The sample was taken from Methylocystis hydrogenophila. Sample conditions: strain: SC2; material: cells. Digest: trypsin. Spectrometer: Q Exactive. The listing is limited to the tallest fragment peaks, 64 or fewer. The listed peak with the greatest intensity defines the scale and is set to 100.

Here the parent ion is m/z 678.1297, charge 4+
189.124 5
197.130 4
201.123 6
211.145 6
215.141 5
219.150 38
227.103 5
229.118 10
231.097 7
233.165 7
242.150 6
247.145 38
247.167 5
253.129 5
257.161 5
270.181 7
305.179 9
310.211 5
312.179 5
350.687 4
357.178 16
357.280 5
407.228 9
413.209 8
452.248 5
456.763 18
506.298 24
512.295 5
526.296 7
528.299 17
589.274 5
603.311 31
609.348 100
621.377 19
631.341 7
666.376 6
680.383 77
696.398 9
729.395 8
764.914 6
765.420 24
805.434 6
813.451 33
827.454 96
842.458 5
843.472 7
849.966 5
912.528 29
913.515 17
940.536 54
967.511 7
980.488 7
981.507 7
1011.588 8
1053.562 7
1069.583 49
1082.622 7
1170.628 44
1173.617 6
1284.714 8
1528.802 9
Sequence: FVVEQPLVVAVASSLTELFAPSIHR
Est. probability: 0.99
Other contenders: n/a
Formula: C126H201N31O35
Calculated monoisotopic mass: 2708.4901 Da
Mass error: -0.2 ppm
Matched intensity: 74%
Bonds covered: 16 of 24
Assignments: 197.130 = internal LT-H2O; 201.123 = internal SL; 211.145 = internal PL; 215.141 = internal LT; 219.150 = a2; 229.118 = internal VE; 231.097 = internal TE; 242.150 = internal AVA; 247.145 = b2; 270.181 = internal VVA; 305.179 = y5(2+); 310.211 = internal PLV; 312.179 = y2; 357.178 = internal VEQ; 512.295 = y4; 526.296 = y9-H2O(2+); 603.311 = b5; 609.348 = y5; 680.383 = y6; 729.395 = y13(2+); 764.914 = y14(2+); 805.434 = y15-H2O(2+); 813.451 = b7; 827.454 = y7; 849.966 = y16(2+); 912.528 = b8; 940.536 = y8; 1011.588 = b9; 1069.583 = y9; 1082.622 = b10; 1170.628 = y10; 1528.802 = y14